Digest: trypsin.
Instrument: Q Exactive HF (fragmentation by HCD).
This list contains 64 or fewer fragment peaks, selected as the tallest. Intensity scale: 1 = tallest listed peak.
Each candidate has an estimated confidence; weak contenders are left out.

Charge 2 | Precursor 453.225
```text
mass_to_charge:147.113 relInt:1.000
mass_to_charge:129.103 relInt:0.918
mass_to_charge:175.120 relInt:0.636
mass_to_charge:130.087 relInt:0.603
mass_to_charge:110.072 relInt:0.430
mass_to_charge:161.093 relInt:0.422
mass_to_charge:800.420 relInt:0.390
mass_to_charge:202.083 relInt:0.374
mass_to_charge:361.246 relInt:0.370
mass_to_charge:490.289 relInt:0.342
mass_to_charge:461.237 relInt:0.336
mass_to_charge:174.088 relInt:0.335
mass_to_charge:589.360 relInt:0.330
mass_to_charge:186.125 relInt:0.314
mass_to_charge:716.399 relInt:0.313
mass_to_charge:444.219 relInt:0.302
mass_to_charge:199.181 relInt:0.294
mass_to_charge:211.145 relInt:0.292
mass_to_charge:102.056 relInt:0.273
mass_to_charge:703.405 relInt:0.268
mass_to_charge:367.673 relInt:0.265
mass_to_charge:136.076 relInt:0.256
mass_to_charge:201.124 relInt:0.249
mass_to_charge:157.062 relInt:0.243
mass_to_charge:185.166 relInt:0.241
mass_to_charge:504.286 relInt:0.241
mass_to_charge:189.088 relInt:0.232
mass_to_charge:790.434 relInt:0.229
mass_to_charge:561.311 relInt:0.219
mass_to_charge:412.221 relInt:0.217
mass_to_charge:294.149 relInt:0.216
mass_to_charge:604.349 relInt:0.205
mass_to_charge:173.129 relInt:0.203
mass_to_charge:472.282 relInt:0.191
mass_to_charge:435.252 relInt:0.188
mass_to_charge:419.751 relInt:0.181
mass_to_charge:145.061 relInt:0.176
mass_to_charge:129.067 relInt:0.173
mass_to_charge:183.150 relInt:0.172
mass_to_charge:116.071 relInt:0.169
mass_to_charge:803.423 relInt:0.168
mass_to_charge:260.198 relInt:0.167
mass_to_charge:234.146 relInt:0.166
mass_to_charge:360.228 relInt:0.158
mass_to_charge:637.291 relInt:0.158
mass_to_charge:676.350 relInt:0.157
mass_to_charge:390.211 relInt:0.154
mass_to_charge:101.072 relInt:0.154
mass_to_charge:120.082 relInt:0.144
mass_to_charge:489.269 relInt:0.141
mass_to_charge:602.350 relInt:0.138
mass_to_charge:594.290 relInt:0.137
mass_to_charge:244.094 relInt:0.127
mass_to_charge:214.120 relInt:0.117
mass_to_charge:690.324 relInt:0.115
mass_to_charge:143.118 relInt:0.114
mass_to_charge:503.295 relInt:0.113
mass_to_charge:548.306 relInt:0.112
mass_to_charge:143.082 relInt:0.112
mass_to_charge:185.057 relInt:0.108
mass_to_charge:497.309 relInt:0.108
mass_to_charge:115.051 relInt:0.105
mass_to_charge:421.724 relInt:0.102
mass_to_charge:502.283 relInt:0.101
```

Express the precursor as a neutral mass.
Neutral mass: 904.435 Da; formula: (m/z − 1.00728) × 2.

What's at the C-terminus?
K, that is, lysine.

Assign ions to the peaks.
147.11 y1 +K; 294.15 y2 +M[Oxidation]; 504.29 y4 +PL; 561.31 y5 +G; 244.09 b2 +QD; 129.10 y1-H2O; 130.09 y1-NH3; 390.21 y3-NH3; 497.31 y5-CH4SO; 594.29 b6-H2O; 101.07 a1; 444.22 precursor-H2O^2

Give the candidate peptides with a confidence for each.
1. QDTGPLM[Oxidation]K (confidence 0.99)

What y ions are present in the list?
y1, y2, y4 and y5.

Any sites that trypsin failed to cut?
None.

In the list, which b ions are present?
b2.

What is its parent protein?
DNA-directed RNA polymerase II subunit RPB1 (POLR2A, P24928), residues 1422 to 1429.